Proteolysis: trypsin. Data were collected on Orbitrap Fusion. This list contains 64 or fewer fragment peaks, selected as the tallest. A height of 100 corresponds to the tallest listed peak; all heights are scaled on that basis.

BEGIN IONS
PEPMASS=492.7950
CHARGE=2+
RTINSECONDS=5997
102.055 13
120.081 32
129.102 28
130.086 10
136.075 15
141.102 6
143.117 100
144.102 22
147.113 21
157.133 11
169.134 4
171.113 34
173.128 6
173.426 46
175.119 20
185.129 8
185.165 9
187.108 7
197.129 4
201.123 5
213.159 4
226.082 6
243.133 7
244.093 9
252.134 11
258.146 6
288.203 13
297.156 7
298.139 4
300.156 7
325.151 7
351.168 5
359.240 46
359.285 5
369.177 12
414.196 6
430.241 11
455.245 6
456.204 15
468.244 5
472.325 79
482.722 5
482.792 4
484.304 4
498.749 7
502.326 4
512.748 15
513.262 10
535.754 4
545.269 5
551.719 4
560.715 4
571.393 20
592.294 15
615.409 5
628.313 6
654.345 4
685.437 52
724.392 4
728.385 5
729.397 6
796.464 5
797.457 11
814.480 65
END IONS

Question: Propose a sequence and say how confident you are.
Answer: GIENVLALR
Est. probability: 99%
Alternatives: none

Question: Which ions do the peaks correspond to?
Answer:
143.12	a2
472.33	y4
814.48	y7
685.44	y6
359.24	y3
171.11	b2
175.12	y1
571.39	y5
288.20	y2
102.06	imm(E)
157.13	int. LA-CO
797.46	y7-NH3
513.26	b5
244.09	int. EN
185.17	int. VL-CO
185.13	int. LA
243.13	int. IE
300.16	b3
226.08	int. EN-H2O
414.20	b4
796.46	y7-H2O
213.16	int. VL

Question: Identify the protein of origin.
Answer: Methylenetetrahydrofolate reductase (metF, A0A3E2VMZ8, Enterocloster citroniae), residues 98 to 106; it is shared, with other genes numbering 2.

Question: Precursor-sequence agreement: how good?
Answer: Theoretical m/z 492.7955; mass error -0.9 ppm.

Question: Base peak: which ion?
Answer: Peak at m/z 143.117, assigned a2: the first 2 residues (GI), charge 1+, minus CO.